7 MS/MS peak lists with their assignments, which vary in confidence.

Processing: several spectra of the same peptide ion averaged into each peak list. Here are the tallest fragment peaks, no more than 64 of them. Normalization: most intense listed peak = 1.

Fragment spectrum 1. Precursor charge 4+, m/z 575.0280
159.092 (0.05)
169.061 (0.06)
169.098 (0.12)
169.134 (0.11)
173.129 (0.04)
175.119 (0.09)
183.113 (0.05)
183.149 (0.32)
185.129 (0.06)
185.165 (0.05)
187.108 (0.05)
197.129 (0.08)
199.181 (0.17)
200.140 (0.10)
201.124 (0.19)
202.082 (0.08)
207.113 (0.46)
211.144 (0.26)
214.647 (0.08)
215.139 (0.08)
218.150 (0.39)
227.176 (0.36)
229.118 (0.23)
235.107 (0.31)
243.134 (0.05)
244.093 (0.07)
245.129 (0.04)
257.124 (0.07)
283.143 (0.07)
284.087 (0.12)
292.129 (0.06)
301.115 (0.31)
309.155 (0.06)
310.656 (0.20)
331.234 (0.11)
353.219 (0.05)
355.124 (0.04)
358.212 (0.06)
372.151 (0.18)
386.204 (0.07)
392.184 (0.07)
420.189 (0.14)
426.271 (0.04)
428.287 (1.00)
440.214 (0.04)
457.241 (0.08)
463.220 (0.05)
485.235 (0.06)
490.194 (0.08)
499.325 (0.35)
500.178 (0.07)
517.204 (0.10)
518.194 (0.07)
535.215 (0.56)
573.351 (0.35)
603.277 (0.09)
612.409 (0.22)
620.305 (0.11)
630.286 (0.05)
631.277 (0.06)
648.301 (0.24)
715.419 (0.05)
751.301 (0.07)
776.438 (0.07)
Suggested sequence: YAGQDIVSNASC[+57.0215]TTNCLAPLAK (very high, 99%)
Interpreted peaks:
169.098  internal AP
183.149  internal PL-CO
185.129  internal LA
187.108  internal VS
200.140  y_2-H2O
201.124  y_2-NH3
202.082  internal SN
207.113  a_2
211.144  internal PL
214.647  y_4++
218.150  y_2
229.118  internal DI
235.107  b_2
244.093  internal QD
257.124  internal AGQ
292.129  b_3
301.115  internal GQD
331.234  y_3
353.219  internal APLA
358.212  y_7++
372.151  internal AGQD
420.189  b_4
428.287  y_4
457.241  y_9-NH3++
499.325  y_5
517.204  b_5-H2O
518.194  b_5-NH3
535.215  b_5
612.409  y_6
620.305  a_6
630.286  b_6-H2O
631.277  b_6-NH3
648.301  b_6
715.419  y_7

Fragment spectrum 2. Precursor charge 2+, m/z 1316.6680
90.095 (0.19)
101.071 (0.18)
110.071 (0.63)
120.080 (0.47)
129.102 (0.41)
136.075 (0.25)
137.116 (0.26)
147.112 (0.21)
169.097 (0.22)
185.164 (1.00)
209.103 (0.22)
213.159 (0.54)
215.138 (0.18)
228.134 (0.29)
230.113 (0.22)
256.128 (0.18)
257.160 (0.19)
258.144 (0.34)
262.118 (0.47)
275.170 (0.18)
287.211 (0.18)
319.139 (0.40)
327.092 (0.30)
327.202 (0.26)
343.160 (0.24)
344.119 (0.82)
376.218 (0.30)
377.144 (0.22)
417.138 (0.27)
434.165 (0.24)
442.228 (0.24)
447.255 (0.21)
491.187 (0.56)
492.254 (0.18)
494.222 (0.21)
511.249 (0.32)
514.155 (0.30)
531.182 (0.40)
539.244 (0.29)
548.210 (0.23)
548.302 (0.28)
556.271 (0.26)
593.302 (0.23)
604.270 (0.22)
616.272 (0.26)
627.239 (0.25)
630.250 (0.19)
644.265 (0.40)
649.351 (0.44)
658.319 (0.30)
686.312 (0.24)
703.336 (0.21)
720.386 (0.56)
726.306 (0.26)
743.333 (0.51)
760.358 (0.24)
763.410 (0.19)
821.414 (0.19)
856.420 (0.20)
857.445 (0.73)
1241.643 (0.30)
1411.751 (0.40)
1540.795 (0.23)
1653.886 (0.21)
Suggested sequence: VINDNFGIIEGLM[+15.9949]T[+42.0106]TVHATTATQK (very high, 99%)
Interpreted peaks:
101.071  imm. Q
110.071  imm. H
120.080  imm. F
129.102  y_1-H2O
147.112  y_1
185.164  a_2
209.103  internal HA
213.159  b_2
228.134  internal IN
230.113  internal TQ
257.160  y_2-H2O
258.144  y_2-NH3
262.118  internal NF
275.170  y_2
319.139  internal NFG
327.202  b_3
343.160  internal IND
344.119  internal NDN
376.218  y_3
377.144  internal DNF
434.165  internal DNFG
442.228  b_4
447.255  y_4
491.187  internal NDNF
539.244  b_5-NH3
548.302  y_5
556.271  b_5
649.351  y_6
686.312  b_6-NH3
703.336  b_6
720.386  y_7
743.333  b_7-NH3
760.358  b_7
856.420  b_8-NH3
857.445  y_8

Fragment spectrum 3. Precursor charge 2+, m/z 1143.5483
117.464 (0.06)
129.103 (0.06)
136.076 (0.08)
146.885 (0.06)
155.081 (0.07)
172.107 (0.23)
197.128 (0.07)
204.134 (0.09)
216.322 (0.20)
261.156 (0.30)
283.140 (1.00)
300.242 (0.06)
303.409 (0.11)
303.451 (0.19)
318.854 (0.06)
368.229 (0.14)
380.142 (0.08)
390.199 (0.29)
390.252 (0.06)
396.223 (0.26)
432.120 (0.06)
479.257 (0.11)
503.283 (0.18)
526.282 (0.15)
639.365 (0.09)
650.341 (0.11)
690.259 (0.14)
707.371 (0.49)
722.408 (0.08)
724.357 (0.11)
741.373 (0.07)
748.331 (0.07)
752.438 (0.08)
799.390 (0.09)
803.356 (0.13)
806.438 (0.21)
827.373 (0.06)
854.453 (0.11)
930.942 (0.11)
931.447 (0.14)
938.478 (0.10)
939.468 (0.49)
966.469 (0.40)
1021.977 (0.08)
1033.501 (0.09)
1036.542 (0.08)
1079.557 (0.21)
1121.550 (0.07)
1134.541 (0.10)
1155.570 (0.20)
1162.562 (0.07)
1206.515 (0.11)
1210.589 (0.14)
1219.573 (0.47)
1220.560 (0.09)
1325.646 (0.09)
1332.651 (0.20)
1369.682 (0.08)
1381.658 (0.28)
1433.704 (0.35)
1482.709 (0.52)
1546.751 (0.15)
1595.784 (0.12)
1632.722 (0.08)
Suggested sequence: [+71.0371]-SSYPGQITGNMIC[+57.0215]VGFLEGGK (very high, 99%)
Interpreted peaks:
129.103  y_1-H2O
136.076  imm. Y
204.134  y_2
261.156  y_3
283.140  internal PGQ
390.199  y_4
396.223  internal PGQI
503.283  y_5
650.341  y_6
707.371  y_7
806.438  y_8
930.942  y_18-NH3++
931.447  y_18-NH3++ M+1
939.468  y_18++
966.469  y_9
1079.557  y_10
1134.541  prec-H2O++
1210.589  y_11
1381.658  y_13
1482.709  y_14
1595.784  y_15

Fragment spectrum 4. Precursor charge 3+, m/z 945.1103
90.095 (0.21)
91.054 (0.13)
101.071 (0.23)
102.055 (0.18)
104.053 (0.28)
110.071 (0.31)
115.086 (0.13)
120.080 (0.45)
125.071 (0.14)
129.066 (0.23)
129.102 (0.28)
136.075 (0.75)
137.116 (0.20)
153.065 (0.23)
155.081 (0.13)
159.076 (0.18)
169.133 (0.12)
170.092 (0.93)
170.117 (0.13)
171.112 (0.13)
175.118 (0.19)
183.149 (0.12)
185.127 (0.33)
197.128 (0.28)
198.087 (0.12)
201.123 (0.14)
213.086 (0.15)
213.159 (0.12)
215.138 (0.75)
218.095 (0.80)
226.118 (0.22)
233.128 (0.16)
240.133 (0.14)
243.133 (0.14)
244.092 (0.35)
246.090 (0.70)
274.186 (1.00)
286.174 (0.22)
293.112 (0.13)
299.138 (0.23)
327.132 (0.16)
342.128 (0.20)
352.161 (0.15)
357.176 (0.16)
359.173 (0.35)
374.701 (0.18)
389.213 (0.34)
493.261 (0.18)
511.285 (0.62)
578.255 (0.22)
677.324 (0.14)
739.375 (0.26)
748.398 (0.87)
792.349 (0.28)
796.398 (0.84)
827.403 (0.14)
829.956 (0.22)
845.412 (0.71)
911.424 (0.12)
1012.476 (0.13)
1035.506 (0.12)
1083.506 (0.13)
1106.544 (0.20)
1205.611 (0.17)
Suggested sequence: NMITGAAQMD[+43.9898]GAILVVAATDGPM[+15.9949]PQTR[+43.9898] (very low, 30%) / NMITGAAQM[+15.9949]D[+43.9898]GAILVVAATDGPMPQTR[+43.9898] (very low, 25%)
Localization is not certain.
Interpreted peaks, taking the likeliest candidate:
101.071  imm. Q
104.053  imm. M
218.095  a_2
246.090  b_2
359.173  b_3

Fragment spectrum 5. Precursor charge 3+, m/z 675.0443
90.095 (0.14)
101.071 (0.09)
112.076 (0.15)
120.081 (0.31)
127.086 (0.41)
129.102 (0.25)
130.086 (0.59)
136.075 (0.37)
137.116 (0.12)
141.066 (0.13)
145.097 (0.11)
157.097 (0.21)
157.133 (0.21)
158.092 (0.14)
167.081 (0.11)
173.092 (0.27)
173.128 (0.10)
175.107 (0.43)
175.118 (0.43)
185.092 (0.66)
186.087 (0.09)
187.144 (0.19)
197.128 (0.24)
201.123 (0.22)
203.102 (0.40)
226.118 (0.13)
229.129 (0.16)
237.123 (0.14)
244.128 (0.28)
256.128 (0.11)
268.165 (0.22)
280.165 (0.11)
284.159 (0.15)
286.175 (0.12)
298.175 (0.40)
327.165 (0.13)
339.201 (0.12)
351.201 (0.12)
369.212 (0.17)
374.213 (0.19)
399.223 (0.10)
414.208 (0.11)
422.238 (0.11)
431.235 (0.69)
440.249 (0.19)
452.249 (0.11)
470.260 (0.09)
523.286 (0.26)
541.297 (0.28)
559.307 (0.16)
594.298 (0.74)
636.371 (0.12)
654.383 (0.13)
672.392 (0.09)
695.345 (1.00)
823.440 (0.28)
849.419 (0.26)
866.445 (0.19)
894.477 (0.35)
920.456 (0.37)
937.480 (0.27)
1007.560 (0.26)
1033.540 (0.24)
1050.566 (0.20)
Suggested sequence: TTLTAAIT[+43.0058]TVLAKTYGGAAR (very high, 99%)
Interpreted peaks:
136.075  imm. Y
145.097  internal TA-CO
158.092  y_1-NH3
173.092  internal TA
173.128  internal TV-CO
175.107  a_2
175.118  y_1
185.092  b_2-H2O
186.087  internal GGA
201.123  internal TV
203.102  b_2
226.118  internal TAA-H2O
229.129  y_2-NH3
244.128  internal TAA
268.165  internal LTA-H2O
286.175  internal LTA
298.175  b_3-H2O
374.213  y_4
399.223  b_4-H2O
414.208  y_5-NH3
431.235  y_5
470.260  b_5-H2O
541.297  b_6-H2O
559.307  b_6
594.298  y_6
654.383  b_7-H2O
672.392  b_7
695.345  y_7
823.440  y_8
894.477  y_9
1007.560  y_10

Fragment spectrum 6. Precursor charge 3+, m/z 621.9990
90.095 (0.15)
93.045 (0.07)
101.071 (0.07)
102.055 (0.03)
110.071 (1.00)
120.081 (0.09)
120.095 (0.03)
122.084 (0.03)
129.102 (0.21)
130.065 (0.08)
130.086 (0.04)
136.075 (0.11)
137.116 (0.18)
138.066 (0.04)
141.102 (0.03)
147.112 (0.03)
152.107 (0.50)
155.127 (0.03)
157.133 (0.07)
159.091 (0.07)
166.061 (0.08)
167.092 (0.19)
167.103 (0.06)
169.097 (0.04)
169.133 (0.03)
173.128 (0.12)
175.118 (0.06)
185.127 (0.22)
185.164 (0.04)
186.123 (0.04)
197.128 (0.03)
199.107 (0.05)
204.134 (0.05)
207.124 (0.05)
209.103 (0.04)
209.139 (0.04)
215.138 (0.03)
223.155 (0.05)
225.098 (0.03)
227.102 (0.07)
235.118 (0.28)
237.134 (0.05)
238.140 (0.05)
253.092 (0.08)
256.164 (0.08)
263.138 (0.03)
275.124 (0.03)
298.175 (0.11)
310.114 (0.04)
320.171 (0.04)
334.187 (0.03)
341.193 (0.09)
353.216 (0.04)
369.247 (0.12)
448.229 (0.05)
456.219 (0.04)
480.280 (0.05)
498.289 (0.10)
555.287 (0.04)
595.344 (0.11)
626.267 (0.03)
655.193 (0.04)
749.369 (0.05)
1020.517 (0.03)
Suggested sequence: TK[+68.0262]PHVNVGTIGHVDHGK (very high, 99%)
Interpreted peaks:
110.071  imm. H
129.102  y_1-H2O
130.086  y_1-NH3
147.112  y_1
186.123  y_2-H2O
204.134  y_2
298.175  b_2
310.114  internal DHG
334.187  internal PHV
341.193  y_3
448.229  internal PHVN
456.219  y_4
555.287  y_5
749.369  y_7
1020.517  y_10

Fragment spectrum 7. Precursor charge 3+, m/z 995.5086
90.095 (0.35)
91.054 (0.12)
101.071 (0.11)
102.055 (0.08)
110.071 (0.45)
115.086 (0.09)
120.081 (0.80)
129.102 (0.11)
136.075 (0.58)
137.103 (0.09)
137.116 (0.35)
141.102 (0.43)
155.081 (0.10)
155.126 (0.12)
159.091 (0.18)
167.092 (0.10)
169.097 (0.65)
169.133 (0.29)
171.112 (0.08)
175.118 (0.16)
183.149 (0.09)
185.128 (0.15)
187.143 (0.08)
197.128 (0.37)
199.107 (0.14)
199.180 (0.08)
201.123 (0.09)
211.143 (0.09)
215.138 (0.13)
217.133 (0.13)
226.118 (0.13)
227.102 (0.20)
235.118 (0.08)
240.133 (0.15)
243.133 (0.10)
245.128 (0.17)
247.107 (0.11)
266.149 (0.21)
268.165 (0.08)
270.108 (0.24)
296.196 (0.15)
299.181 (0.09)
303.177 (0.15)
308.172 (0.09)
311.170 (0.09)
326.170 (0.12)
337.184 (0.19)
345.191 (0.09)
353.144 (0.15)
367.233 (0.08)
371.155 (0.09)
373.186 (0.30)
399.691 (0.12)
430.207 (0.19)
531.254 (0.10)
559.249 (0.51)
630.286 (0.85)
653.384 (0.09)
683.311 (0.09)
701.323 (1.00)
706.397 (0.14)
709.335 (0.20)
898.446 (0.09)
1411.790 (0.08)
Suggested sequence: LTNGFEVTSYIGGEGHN[+0.9840]LQEHSVILIR (very low, 20%) / LTN[+0.9840]GFEVTSYIGGEGHNLQEHSVILIR (very low, 20%) / LTNGFEVTSYIGGEGHNLQ[+0.9840]EHSVILIR (very low, 20%)
Localization is not certain.
Interpreted peaks, taking the likeliest candidate:
101.071  imm. Q
102.055  imm. E
110.071  imm. H
120.081  imm. F
136.075  imm. Y
175.118  y_1
187.143  a_2
197.128  b_2-H2O
215.138  b_2
311.170  b_3-H2O
653.384  y_11-NH3++

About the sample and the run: The sample was prepared from Escherichia coli. The experiment used HCD for fragmentation.